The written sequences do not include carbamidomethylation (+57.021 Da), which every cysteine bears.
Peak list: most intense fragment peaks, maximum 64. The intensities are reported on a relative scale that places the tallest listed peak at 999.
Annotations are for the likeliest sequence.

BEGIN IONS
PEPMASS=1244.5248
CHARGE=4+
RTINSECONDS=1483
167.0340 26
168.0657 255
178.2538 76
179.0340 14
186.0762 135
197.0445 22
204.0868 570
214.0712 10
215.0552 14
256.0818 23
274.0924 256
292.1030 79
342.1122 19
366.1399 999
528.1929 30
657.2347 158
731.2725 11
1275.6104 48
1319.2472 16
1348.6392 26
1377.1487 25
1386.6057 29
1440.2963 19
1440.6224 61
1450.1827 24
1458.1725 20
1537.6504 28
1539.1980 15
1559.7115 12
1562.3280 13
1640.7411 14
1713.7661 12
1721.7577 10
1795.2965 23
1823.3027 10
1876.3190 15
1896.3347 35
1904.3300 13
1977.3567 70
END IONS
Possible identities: no reliable match
Precursor neutral mass: 4974.070 Da

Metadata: Species of origin: Homo sapiens. Protease used: trypsin. How were the spectra acquired? On Orbitrap Fusion Lumos, using HCD.